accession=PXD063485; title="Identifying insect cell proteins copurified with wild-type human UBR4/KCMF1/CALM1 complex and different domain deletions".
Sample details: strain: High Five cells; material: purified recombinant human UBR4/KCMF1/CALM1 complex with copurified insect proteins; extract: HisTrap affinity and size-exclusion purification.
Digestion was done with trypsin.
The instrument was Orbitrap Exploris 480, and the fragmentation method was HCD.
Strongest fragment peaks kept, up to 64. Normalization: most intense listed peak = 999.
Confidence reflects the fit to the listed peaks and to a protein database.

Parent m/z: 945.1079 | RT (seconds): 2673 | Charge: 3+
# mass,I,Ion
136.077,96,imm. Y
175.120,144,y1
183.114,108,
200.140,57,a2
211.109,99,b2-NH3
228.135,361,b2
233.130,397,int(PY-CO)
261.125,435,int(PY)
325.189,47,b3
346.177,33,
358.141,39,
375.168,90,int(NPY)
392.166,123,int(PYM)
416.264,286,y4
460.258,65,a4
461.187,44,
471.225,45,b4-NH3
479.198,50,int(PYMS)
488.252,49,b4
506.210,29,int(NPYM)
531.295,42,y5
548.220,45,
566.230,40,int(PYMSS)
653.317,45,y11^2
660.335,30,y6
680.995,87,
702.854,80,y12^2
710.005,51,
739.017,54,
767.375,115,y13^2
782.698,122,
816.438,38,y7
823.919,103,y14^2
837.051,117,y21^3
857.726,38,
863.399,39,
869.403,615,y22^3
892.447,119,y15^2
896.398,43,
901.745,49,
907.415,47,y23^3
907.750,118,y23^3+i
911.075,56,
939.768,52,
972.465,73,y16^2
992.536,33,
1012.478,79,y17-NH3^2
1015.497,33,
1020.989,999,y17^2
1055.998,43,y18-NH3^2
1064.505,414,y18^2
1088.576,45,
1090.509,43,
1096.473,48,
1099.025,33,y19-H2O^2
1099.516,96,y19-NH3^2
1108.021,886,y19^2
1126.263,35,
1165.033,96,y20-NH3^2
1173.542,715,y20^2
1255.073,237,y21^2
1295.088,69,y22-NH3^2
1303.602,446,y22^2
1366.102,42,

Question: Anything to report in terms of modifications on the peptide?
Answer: Yes, this peptide carries carbamidomethylation on C9 and carbamidomethylation on C14.

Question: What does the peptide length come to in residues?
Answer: A total of 24 residues.

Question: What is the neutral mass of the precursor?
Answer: 2832.302 Da [(m/z − 1.00728) × 3].

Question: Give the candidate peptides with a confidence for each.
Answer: INPYMSSPC[+57.0215]HIEVC[+57.0215]LSEREDAVAR
Conf.: almost certain